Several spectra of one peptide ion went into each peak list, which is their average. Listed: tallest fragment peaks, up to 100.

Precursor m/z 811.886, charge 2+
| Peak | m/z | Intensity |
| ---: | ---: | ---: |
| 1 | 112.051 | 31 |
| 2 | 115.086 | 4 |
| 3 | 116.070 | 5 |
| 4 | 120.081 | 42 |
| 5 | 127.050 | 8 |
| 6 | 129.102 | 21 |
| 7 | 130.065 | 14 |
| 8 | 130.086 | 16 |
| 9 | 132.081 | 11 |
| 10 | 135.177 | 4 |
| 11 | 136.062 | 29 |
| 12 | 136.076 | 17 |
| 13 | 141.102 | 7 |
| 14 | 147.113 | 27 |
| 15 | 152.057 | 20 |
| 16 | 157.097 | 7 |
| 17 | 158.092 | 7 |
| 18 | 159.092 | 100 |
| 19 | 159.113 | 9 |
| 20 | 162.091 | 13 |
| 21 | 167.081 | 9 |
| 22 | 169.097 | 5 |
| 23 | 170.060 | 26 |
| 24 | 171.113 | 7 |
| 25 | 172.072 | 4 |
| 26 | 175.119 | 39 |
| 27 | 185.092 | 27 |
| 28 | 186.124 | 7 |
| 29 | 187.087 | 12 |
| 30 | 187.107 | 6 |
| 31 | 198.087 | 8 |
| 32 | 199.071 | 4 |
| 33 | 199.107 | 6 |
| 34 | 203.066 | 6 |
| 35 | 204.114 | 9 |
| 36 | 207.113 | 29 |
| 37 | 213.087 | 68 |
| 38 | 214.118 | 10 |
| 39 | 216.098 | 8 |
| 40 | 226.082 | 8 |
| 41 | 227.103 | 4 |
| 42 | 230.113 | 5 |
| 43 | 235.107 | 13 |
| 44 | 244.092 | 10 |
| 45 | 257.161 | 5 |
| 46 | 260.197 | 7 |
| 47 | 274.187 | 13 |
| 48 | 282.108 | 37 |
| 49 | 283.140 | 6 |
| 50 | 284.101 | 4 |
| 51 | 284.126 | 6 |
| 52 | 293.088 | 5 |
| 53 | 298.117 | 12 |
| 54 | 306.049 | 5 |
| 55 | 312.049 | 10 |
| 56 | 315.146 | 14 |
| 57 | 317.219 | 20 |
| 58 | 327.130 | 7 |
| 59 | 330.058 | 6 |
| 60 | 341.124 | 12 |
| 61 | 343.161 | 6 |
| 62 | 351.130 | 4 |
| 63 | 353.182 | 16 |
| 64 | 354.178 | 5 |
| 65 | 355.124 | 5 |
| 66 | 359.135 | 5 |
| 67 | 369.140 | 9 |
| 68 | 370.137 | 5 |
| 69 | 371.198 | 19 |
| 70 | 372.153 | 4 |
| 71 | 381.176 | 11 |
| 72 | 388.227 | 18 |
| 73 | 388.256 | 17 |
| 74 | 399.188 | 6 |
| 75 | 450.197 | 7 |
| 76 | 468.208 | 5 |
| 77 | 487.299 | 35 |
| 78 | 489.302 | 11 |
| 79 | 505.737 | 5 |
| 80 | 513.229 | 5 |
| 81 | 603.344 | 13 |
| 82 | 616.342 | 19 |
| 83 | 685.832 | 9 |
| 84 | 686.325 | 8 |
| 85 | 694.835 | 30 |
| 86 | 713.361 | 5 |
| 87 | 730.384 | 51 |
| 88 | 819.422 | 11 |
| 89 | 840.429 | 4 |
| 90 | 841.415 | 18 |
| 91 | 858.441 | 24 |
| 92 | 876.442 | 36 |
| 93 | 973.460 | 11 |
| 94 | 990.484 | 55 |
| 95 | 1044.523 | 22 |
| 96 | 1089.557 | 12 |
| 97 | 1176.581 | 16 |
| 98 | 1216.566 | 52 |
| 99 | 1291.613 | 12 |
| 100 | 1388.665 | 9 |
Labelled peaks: y1 at 147.113, y2 at 260.197, y3 at 317.219, y4 at 388.256, y5 at 489.302, y6 at 603.344, y8 at 819.422, y9 at 876.442, y10 at 990.484, y11 at 1089.557, y12 at 1176.581, y13 at 1291.613, y14 at 1388.665, y14^2 at 694.835, b2 at 235.107, y1-H2O at 129.102, y1-NH3 at 130.086, y10-NH3 at 973.460, y14-H2O^2 at 685.832, y14-NH3^2 at 686.325, a2 at 207.113, internal TAG at 230.113, internal PDSV at 399.188, internal PDSVN at 513.229, imm. F at 120.081
Likeliest peptide: FSPDSVNGSENTAGLK
Conf.: very high, 99%
Could also be: none close
Modifications: none; Explained intensity: 29%

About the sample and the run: This sample is of Escherichia coli origin. For these spectra the fragmentation method was HCD.